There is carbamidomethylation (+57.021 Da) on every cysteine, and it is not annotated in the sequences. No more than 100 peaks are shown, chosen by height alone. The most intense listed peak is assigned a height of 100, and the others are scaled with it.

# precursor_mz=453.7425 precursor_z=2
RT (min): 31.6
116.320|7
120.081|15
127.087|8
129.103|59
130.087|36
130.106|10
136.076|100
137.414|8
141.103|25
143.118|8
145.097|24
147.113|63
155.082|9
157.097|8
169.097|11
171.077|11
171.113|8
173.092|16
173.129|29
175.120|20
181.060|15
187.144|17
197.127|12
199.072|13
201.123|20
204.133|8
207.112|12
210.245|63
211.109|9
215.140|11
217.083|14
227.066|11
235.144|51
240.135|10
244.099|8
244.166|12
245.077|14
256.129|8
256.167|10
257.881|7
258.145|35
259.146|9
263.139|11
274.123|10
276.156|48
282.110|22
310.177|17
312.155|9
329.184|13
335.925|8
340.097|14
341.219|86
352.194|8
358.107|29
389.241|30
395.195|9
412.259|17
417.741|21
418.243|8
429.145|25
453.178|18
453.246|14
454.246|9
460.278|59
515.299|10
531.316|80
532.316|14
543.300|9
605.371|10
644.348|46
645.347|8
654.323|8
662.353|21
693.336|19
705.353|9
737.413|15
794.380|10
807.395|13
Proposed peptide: VYTMAPPK, probability 99%
Mods: none; Calculated monoisotopic mass: 905.4681 Da; Precursor mass error: +2.6 ppm; Backbone bonds with an ion: 7 of 7; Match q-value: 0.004; Cleavage: one end was not made by the enzyme; Order taken from the database: none
Peaks accounted for:
| m/z | ion |
|---|---|
| 136.076 | immonium Y |
| 341.219 | y3 |
| 147.113 | y1 |
| 129.103 | y1-H2O |
| 235.144 | a2 |
| 644.348 | y6 |
| 130.087 | y1-NH3 |
| 412.259 | y4 |
| 807.395 | y7 |
| 244.166 | y2 |
| 263.139 | b2 |
| 130.106 | y1-H2O iso1 |
| 543.300 | y5 |
| 395.195 | y7-H2O^2 |
| 645.347 | y6 iso1 |

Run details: Derived from Homo sapiens. Digestion enzyme: trypsin. Fragment spectra were generated by HCD and measured on LTQ Orbitrap.